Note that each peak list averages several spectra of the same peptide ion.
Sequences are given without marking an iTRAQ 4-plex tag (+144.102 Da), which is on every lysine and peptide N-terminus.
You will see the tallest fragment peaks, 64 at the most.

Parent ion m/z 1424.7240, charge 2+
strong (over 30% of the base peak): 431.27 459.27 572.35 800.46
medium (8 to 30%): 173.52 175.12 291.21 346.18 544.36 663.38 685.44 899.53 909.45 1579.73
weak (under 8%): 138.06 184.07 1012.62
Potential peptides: {"SNLIIDVLQEPSLEEDMDFVLER": "99%"}
Molecular formula: C122[13C]3H202N29[15N]O43S; Calculated mass: 2847.4334 Da; Intensity explained: 89%; Bonds covered: 11 of 22; Order taken from the database: S1-N2, Q9-E10, P11-D16, M17-D18, F19-E22
Peaks accounted for:
459.27  b(3)
572.35  b(4)
800.46  b(6)
431.27  a(3)
899.53  b(7)
685.44  b(5)
663.38  y(5)
346.18  b(2)
175.12  y(1)
909.45  y(7)
544.36  a(4)
1579.73  y(13)
1012.62  b(8)

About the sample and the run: The sample was obtained from Plasmodium falciparum. Fragmented by HCD.